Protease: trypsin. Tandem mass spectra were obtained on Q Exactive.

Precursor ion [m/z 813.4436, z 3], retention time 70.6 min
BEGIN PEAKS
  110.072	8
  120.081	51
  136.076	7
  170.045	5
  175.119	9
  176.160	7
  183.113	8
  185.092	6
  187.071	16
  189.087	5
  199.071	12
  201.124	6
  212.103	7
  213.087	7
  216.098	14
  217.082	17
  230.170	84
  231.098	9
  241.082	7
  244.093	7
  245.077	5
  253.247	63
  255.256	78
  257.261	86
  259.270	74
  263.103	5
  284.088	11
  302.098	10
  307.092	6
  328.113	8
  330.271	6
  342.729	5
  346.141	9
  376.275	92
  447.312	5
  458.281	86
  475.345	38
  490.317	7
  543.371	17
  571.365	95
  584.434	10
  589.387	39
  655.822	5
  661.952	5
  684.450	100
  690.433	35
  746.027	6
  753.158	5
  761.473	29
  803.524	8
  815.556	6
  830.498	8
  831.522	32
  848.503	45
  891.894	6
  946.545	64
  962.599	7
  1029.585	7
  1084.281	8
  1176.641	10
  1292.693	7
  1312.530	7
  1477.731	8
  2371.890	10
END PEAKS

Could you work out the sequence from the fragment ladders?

The uncharged mass of the precursor at m/z 813.4436 (3+) is 2437.309 Da.

Here is the y series, read from the C-terminus and starting from water plus a proton (19.018):
y1 376.275: +357.257 = K(+229.16)
y2 475.345: +99.070 = V
y3 589.387: +114.042 = N
y4 690.433: +101.046 = T
y5 761.473: +71.040 = A
y6 848.503: +87.030 = S
Remainder from the last y ion to MH+: 1589.81 = an unassigned stretch

b ions read from the N-terminal end; the starting point is a proton (1.007):
b ion 458.281: +457.274 = a gap (could be D + L/I, or E + V, or M + P, after taking off the terminal +229.16, in either order)
b ion 571.365: +113.084 = L/I
b ion 684.450: +113.085 = L/I
b ion 831.522: +147.072 = F
b ion 946.545: +115.023 = D
b ion 1176.641: +230.096 = a gap (could be E + T, or M + V, in either order)
b ion 1477.731: +301.090 = a gap (could be D + W, in either order)

b 1477.731 plus y 848.503 differs from the neutral mass plus two protons by 113.09 = L/I

What the steps support is <457.274>LLFD<230.096><301.090>LSATNVK(+229.16); they leave the rest open. Leu and Ile weigh the same, so both are written L.

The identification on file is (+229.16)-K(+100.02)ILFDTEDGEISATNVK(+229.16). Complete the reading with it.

- (+229.16)-K(+100.02): calculated 457.274, observed 457.274
- TE: calculated 230.090, observed 230.096
- DGE: calculated 301.091, observed 301.090
Its calculated mass is 2437.299 Da, and the precursor gives 2437.309.

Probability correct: 90%
Matched peaks: 120.081: F immonium | 183.113: internal IS-H2O | 187.071: internal GE | 189.087: internal DT-CO | 199.071: internal DT-H2O | 201.124: internal IS | 213.087: internal TE-H2O | 216.098: internal TN | 217.082: internal DT | 230.170: whole tag | 231.098: internal TE | 245.077: internal ED | 263.103: internal FD | 284.088: internal EDG-H2O | 302.098: internal EDG | 342.729: b3 2+ | 376.275: y1 | 458.281: b1 | 475.345: y2 | 543.371: a2 | 571.365: b2 | 589.387: y3 | 684.450: b3 | 690.433: y4 | 761.473: y5 | 803.524: a4 | 830.498: y6-H2O | 831.522: b4 | 848.503: y6 | 946.545: b5 | 1029.585: b6-H2O | 1176.641: b7 | 1477.731: b10